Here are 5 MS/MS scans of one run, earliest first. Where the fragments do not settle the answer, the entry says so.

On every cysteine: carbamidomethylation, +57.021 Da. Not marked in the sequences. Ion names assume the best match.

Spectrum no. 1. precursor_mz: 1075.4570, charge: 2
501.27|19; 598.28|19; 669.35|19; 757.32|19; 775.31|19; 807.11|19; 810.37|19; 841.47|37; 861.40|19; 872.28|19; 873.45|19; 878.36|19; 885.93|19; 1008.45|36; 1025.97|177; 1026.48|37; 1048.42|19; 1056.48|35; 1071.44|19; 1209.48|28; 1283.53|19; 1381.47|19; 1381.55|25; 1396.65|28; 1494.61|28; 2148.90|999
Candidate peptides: unidentified

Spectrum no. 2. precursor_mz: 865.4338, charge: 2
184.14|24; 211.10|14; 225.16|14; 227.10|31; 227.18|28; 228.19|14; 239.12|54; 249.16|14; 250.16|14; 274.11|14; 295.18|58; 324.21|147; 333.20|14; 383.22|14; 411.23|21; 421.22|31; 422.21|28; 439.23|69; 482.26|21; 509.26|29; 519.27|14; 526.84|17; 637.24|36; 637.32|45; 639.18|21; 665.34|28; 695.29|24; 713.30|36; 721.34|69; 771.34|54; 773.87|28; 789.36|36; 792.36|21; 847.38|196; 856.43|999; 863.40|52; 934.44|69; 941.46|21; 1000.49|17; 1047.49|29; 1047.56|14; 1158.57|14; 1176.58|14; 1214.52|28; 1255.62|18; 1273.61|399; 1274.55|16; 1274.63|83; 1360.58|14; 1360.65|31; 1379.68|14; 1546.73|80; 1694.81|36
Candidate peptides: unknown

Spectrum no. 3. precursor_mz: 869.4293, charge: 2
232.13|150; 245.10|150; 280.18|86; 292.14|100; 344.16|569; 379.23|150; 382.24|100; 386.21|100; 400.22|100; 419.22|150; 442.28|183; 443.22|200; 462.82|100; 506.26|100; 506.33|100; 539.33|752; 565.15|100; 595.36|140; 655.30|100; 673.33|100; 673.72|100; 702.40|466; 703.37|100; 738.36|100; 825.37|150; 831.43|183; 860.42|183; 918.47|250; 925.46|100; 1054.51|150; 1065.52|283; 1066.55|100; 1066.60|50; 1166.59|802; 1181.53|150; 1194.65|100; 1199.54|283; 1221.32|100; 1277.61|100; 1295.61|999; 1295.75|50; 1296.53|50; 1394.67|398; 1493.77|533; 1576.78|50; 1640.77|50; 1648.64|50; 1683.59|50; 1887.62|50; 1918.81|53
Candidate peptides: no peptide assigned

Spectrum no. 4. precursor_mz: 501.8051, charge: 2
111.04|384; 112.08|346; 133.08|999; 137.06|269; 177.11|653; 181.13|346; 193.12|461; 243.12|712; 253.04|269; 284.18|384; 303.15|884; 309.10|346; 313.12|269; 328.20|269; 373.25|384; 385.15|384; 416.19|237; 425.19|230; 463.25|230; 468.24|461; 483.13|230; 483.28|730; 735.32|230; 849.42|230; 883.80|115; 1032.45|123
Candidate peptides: unknown

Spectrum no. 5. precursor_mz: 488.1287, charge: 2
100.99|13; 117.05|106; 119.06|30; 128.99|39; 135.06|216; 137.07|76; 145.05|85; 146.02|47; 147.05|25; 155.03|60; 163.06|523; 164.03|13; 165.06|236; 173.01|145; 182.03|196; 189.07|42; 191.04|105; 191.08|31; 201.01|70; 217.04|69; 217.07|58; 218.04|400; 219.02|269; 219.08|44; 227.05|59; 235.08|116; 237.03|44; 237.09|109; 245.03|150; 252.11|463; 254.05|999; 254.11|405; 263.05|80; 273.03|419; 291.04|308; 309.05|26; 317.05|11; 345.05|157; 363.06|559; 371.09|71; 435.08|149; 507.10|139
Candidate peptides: unassigned

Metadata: The biological material was derived from Arabidopsis thaliana. Phosphopeptide-enriched protein digests from Arabidopsis plants analysed by LC-MS/MS on a TripleTOF 5600. The proteins had been digested by trypsin. MS used: TripleTOF 5600.